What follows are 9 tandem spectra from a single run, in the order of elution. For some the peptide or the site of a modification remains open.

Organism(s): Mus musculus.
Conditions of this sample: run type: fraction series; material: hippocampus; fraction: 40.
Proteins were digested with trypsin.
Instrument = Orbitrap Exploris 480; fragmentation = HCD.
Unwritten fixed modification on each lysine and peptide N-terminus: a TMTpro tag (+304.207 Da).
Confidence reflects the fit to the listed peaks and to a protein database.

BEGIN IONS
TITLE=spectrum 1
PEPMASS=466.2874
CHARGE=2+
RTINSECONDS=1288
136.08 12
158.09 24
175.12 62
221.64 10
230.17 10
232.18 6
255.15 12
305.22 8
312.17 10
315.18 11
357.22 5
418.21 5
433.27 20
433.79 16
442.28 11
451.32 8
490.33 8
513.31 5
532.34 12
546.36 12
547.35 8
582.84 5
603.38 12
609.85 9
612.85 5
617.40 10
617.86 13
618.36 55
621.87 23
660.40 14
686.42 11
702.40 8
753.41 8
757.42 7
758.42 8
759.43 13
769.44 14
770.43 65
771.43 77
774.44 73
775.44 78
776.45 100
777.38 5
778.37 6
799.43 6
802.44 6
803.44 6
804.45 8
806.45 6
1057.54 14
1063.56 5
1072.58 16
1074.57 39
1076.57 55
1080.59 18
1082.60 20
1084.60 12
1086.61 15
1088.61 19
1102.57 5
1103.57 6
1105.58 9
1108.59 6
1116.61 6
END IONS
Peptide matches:
1) GALGGPR (75%)
2) GLGAGPR (5%)
The fragments do not clearly separate these candidates.
Ions assigned (top candidate):
y1 175.12
y1-NH3 158.09
b2 433.27
b5 660.40
y2-NH3 255.15
b4 603.38
b3 546.36
y3-NH3 312.17
whole tag 305.22

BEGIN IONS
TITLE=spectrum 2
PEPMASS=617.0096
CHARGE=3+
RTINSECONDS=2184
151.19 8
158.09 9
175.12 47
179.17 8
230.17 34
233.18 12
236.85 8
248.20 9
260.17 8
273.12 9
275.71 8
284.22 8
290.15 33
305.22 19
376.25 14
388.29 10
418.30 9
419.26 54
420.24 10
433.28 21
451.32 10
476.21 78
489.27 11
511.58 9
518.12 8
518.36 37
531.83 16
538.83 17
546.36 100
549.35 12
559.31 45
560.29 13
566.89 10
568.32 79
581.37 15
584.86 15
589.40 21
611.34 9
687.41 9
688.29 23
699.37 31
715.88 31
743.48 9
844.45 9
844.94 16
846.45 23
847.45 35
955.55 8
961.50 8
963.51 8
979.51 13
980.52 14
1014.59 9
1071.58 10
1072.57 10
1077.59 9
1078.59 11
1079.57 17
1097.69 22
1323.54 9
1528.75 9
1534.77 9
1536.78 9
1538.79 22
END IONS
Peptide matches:
1) NPNKVPDGEDR (90%)
Matched intensity: 30%
Bonds covered: 6 of 10
Ions assigned:
y4 476.21
b1 419.26
y1 175.12
y2 290.15
y10++ 715.88
y6 688.29
whole tag 305.22
b4++ 531.83
b5++ 581.37
b7++ 687.41
precursor-NH3+++ 611.34
y2-NH3 273.12
internal-PNKV 743.48
y1-NH3 158.09
internal-PNKVPD 955.55

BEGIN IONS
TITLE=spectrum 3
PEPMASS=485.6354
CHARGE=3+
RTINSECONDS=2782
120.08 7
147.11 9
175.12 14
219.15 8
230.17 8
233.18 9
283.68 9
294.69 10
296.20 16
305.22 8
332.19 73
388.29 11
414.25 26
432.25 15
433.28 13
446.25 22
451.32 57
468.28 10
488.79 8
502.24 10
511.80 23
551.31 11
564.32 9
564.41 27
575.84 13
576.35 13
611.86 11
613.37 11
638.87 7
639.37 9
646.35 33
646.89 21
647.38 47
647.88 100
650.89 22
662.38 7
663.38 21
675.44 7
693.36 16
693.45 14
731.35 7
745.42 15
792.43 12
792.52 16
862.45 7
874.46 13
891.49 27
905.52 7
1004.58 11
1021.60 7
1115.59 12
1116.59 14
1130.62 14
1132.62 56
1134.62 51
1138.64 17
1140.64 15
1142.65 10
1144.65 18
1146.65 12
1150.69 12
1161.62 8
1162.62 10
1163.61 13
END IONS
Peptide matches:
1) RSDVELK (65%)
Ions assigned:
b3++ 332.19
y1 451.32
b3-NH3 646.35
b5 891.49
y2 564.41
b5++ 446.25
b3 663.38
y4 792.52
b4-NH3 745.42
y3 693.45
b5-NH3 874.46
b6 1004.58
whole tag 305.22
y6-H2O++ 488.79
y3-H2O 675.44

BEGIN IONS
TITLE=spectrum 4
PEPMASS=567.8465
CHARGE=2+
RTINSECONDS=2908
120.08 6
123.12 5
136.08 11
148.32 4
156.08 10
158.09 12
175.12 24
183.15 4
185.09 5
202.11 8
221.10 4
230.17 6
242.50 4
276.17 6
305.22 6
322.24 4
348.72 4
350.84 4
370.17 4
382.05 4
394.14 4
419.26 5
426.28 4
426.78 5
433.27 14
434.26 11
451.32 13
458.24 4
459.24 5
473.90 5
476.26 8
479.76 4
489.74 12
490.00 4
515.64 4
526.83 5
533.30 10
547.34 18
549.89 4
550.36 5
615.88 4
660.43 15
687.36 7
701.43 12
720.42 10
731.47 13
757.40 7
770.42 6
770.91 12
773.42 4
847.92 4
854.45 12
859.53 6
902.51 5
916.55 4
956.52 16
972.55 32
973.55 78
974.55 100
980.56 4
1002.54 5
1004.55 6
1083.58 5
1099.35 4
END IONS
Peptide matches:
1) ELIAQTR (40%)
2) EILAQTR (40%)
I/L variants: identical fragment masses.
Ions assigned (top candidate):
y1 175.12
b2 547.34
b3 660.43
b4 731.47
y1-NH3 158.09
y6 701.43
b1 434.26
y2 276.17
whole tag 305.22
b5 859.53
y4-NH3 458.24

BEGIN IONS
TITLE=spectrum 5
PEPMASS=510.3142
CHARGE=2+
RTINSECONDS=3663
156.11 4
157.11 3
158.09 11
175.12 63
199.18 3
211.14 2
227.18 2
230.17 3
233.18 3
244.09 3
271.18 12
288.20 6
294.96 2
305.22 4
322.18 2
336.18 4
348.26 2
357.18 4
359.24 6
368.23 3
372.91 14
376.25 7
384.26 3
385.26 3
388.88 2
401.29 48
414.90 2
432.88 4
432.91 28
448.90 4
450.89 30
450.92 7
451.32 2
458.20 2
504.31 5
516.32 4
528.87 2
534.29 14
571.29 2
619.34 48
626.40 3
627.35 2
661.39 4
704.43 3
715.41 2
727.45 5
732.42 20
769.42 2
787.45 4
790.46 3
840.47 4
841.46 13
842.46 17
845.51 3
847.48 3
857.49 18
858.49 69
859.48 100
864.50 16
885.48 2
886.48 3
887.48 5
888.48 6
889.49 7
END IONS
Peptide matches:
1) AAGDLLR (70%)
Ions assigned:
y1 175.12
b4 619.34
y3 401.29
b5 732.42
y2-NH3 271.18
y1-NH3 158.09
b1 376.25
y2 288.20
b3 504.31
y4 516.32
whole tag 305.22
internal-AGDL 357.18
y1-H2O 157.11
b6 845.51
y3-NH3 384.26
internal-AGD 244.09
a5 704.43
y6-NH3 627.35
a1 348.26

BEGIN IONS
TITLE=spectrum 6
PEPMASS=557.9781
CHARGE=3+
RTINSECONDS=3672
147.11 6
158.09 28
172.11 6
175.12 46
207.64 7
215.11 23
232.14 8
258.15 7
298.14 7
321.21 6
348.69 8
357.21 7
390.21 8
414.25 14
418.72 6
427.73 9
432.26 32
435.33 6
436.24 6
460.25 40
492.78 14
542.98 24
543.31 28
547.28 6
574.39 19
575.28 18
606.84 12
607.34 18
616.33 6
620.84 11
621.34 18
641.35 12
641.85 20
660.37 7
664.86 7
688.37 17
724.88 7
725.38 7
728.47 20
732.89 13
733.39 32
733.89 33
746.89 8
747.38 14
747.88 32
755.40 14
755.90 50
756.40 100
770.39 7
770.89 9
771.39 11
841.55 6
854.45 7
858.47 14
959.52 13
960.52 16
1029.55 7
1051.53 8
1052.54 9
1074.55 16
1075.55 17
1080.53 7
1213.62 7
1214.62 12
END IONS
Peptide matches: unassigned

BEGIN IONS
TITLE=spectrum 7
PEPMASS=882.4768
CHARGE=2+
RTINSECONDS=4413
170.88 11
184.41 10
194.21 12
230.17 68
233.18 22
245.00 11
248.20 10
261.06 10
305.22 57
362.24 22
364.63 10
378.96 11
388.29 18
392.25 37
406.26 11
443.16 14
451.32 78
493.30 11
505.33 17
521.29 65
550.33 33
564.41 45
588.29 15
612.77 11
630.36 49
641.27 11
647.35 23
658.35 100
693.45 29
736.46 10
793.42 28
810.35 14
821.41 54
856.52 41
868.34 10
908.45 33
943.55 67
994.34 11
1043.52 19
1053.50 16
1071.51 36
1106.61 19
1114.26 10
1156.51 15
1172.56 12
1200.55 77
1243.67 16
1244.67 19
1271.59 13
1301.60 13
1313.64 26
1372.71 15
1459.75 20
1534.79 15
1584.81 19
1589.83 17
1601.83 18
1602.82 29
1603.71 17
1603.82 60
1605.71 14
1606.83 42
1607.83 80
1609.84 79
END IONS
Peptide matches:
1) SEHYSYELK (90%)
Matched intensity: 53%
Bonds covered: 8 of 8
Ions assigned:
b3 658.35
y1 451.32
b7 1200.55
y5 943.55
b2 521.29
whole tag 305.22
b4 821.41
a3 630.36
y2 564.41
y4 856.52
b1 392.25
b6 1071.51
b5 908.45
y3 693.45
a4 793.42
b8 1313.64
a6 1043.52
y6 1106.61
y7 M+1 1244.67
y7 1243.67
b6-H2O 1053.50
y8 1372.71
a7 1172.56
a2 493.30

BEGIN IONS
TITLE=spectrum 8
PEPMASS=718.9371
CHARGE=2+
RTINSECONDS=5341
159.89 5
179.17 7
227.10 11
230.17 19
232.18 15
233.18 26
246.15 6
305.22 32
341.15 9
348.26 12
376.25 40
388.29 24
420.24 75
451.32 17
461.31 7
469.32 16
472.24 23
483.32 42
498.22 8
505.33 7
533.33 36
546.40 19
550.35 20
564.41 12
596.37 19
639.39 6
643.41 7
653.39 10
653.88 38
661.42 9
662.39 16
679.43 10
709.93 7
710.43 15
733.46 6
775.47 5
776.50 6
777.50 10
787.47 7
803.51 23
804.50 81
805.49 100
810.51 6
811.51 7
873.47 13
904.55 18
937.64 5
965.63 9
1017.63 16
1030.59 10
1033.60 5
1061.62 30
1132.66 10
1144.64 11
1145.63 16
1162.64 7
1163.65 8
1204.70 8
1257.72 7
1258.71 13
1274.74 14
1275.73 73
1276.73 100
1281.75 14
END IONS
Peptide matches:
1) APGIDDIK (75%)
Ions assigned:
b1 376.25
whole tag 305.22
y7 1061.62
y2-H2O 546.40
y1 451.32
precursor-NH3++ 710.43
b6 873.47
y2 564.41
a1 348.26
y3 679.43
y3-H2O 661.42
precursor-H2O++ 709.93
b4 643.41

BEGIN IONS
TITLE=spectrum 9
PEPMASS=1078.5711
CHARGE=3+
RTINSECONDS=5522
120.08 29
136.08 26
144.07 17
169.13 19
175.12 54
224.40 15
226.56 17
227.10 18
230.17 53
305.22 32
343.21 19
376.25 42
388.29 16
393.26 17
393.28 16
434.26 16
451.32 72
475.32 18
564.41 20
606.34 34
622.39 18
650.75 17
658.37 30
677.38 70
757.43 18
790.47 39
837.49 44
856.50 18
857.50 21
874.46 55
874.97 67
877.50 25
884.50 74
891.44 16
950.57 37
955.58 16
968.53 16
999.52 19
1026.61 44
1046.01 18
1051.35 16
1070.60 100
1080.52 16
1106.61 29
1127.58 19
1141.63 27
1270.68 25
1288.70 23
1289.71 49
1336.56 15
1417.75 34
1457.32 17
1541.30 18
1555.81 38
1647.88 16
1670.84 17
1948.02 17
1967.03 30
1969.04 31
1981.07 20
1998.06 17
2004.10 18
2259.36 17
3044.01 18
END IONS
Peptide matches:
1) VSDAISTQYPVVDHEFDAVVVGAGGAGLR (99%)
Matched intensity: 31%
Bonds covered: 14 of 28
Ions assigned:
b4 677.38
y1 175.12
y12 1026.61
b5 790.47
y15 1417.75
b3 606.34
whole tag 305.22
y8 658.37
b8 1106.61
imm. F 120.08
y13 1141.63
imm. Y 136.08
b6 877.50
y14 1288.70
y9 757.43
y10 856.50
y20-NH3 1948.02
y11 955.58